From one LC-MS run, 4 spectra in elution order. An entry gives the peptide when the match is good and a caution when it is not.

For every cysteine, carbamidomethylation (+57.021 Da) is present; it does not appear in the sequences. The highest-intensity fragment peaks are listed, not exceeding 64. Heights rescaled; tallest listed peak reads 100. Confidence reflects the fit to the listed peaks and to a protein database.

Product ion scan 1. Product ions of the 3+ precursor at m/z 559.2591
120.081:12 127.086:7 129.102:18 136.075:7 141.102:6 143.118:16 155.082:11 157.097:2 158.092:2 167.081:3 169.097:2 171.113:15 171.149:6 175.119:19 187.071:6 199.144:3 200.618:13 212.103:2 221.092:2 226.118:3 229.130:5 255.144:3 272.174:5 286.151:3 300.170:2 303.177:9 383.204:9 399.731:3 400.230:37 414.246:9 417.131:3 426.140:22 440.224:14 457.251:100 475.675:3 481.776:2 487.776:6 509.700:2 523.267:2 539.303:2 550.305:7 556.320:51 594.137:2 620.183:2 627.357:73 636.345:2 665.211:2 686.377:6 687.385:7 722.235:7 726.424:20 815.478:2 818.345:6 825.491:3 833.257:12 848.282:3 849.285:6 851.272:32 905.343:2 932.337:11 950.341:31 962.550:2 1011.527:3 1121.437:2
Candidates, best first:
#1 EKPQEGEVVAVGPGAR, carrying an iron(III) ion in place of three protons (+52.911 Da) at an undetermined site (confidence 90%)
Peak annotations: 127.086 internal GP-CO | 129.102 internal VG-CO | 143.118 internal VA-CO | 155.082 internal GP | 157.097 internal VG | 158.092 y1-NH3+ | 169.097 b3-H2O++ | 171.113 internal VA | 171.149 internal VV-CO | 175.119 y1+ | 187.071 internal GE | 199.144 internal VV | 200.618 y4++ | 212.103 internal GPG | 226.118 internal PQ | 229.130 y5++ | 286.151 y3-NH3+ | 303.177 y3+ | 383.204 y4-NH3+ | 400.230 y4+ | 417.131 b7-H2O++ | 426.140 b7++ | 440.224 y5-NH3+ | 457.251 y5+ | 475.675 b8++ | 556.320 y6+ | 594.137 internal PQE[+52.9115]GE | 627.357 y7+ | 665.211 b5+ | 722.235 b6+ | 726.424 y8+ | 825.491 y9+ | 833.257 b7-H2O+ | 851.272 b7+ | 932.337 b8-H2O+ | 950.341 b8+

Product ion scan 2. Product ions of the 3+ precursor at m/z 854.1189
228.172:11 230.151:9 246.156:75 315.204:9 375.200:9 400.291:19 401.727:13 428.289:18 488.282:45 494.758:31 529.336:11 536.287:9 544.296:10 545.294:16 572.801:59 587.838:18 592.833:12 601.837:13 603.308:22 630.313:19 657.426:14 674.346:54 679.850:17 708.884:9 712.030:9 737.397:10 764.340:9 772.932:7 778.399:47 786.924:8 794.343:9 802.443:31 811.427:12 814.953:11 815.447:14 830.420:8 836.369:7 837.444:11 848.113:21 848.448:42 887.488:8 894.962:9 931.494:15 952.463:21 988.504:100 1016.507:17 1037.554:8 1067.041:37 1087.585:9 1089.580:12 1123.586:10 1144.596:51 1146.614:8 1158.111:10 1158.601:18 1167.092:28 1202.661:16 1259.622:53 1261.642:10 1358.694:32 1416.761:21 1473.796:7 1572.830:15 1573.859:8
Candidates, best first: no peptide assigned

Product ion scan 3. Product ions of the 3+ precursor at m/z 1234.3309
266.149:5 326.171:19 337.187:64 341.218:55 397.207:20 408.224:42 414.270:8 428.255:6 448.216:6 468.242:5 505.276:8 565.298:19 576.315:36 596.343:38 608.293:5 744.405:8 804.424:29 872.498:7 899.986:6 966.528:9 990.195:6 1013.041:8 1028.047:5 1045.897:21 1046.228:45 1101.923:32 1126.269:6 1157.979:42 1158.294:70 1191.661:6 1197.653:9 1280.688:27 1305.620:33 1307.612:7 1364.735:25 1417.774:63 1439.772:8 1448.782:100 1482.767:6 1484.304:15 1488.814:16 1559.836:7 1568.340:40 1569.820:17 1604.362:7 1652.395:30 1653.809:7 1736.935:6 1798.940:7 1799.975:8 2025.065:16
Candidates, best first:
#1 VEPAPAPAAPAPAPAPAKAPEPAAAAPEPVKAAEPASPPK as its M+1 isotope (confidence 90%)
Peak annotations: 266.149 internal PAP | 326.171 b3+ | 337.187 internal PAPA | 341.218 y3+ | 397.207 b4+ | 408.224 internal PAPAA | 428.255 y4+ | 505.276 internal PAPAPA | 565.298 b6+ | 596.343 y6+ | 804.424 b9+ | 899.986 y19++ | 1013.041 y21++ | 1191.661 y12+ | 1280.688 y27++ | 1364.735 y29++ | 1417.774 y14+ | 1439.772 y31-H2O++ | 1448.782 y31++ | 1484.304 y32++ | 1488.814 y15+ | 1559.836 y16+ | 1568.340 y34++ | 1652.395 y36++ | 1798.940 y19+ | 2025.065 y21+

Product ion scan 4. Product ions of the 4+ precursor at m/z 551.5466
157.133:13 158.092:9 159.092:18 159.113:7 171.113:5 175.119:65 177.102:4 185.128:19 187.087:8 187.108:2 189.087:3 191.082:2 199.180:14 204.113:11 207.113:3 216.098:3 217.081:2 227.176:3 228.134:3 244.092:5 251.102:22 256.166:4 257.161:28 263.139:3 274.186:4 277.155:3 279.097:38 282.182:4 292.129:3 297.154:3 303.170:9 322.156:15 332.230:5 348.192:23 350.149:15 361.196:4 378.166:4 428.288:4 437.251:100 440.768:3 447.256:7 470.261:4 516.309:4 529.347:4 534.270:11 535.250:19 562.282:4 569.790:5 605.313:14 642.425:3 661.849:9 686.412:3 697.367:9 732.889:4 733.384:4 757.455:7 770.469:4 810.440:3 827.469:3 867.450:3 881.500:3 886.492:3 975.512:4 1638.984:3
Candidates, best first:
#1 IINEPTAAALAYGLDKN[+0.9840]DGKK (confidence 90%)
Peak annotations: 199.180 a2+ | 227.176 b2+ | 332.230 y3+ | 447.256 y4+ | 470.261 b4+ | 562.282 y5+ | 569.790 y10++ | 605.313 y11++ | 661.849 y12++ | 697.367 y13++ | 732.889 y14++ | 733.384 y14++ isotope | 810.440 b8+ | 867.450 y17++ | 975.512 y9+

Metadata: organism=Caulobacter vibrioides. The sample: strain: NA1000 derivative; material: cells; extract: anti-FLAG co-immunoprecipitation after formaldehyde crosslinking. The protease used was trypsin. Fragmentation by HCD; spectra measured on Q Exactive Plus.